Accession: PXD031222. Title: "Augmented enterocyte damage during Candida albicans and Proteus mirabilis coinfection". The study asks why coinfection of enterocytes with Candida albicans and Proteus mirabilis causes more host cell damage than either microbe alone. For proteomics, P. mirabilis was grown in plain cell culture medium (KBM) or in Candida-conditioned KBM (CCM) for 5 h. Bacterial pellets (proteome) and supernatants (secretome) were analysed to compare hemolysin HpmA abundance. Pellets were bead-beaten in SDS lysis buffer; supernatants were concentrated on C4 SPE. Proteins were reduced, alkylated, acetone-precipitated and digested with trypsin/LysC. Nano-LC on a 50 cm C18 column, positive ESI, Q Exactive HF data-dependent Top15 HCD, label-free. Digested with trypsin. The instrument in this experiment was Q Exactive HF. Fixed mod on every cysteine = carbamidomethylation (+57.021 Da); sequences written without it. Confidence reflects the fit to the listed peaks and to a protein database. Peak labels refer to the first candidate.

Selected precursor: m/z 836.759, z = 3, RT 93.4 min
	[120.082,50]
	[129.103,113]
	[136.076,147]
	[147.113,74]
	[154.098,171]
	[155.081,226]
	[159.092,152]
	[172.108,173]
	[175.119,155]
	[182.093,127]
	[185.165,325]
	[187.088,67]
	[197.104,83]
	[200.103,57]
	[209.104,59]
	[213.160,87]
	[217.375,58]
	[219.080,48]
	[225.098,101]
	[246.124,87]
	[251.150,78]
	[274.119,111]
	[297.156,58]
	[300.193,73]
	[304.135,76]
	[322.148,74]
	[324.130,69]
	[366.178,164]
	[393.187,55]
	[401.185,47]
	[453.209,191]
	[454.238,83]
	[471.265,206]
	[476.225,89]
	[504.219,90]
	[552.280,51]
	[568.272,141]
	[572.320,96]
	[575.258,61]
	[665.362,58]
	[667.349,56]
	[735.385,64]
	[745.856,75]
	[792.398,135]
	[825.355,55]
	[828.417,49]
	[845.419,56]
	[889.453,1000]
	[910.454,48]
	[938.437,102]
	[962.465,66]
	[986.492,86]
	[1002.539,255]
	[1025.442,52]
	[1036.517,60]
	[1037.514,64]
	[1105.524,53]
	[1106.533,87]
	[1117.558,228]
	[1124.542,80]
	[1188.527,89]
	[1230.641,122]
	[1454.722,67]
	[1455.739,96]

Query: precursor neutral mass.
Applying (m/z − 1.00728) × 3 yields 2507.255 Da.

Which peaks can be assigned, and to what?
175.119 -> y1, 471.265 -> y4, 572.320 -> y5, 735.385 -> y6, 792.398 -> y7, 889.453 -> y8, 1002.539 -> y9, 1117.558 -> y10, 1230.641 -> y11, 1454.722 -> y13, 200.103 -> b2, 297.156 -> b3, 454.238 -> y4-NH3, 182.093 -> b2-H2O, 366.178 -> b4-H2O, 504.219 -> b5-NH3, 575.258 -> b6-NH3, 825.355 -> b8-NH3, 938.437 -> b9-NH3, 1036.517 -> b10-H2O, 1037.514 -> b10-NH3, 1124.542 -> b11-NH3, 172.108 -> a2, 155.081 -> int(PG), 185.165 -> int(LV-CO), 197.104 -> int(SH-CO), 209.104 -> int(HA), 213.160 -> int(LV), 225.098 -> int(SH), 251.150 -> int(HL), 300.193 -> int(LVS), 322.148 -> int(PSH), 393.187 -> int(APSH), 453.209 -> int(SHLD), 136.076 -> immonium Y

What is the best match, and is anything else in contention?
QAPSHASYLVSHLDLPGYTPAQR
Confidence: 0.99

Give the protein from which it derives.
Guanosine-5'-triphosphate,3'-diphosphate pyrophosphatase (gppA, B4F1V2, Proteus mirabilis), residues 372 to 394.